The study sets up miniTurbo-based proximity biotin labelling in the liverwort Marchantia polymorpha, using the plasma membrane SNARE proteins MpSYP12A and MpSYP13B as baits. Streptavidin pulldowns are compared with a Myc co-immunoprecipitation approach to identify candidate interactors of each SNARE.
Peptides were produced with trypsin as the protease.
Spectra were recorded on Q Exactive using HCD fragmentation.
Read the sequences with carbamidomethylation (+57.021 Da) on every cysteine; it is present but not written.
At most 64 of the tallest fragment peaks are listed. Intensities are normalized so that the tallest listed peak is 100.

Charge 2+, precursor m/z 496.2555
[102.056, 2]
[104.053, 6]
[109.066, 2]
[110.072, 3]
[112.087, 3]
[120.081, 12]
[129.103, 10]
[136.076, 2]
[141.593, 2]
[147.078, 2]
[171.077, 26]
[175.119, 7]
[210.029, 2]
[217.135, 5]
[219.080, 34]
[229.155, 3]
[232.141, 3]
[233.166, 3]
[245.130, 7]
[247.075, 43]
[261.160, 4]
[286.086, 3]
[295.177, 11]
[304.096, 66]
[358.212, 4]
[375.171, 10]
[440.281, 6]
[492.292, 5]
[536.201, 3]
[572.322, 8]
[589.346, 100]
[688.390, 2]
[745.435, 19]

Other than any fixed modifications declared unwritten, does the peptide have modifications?
No, nothing to report.

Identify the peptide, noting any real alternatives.
DMGVPFLGR, near certain, 99%

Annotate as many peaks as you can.
imm(M) 104.053, imm(R-NH3) 112.087, imm(F) 120.081, y1 175.119, PF-CO internal 217.135, a2 219.080, y2 232.141, FL-CO internal 233.166, PF internal 245.130, b2 247.075, FL internal 261.160, b3-H2O 286.086, y5 2+ 295.177, b3 304.096, PFL internal 358.212, y4 492.292, y5-NH3 572.322, y5 589.346, y7 745.435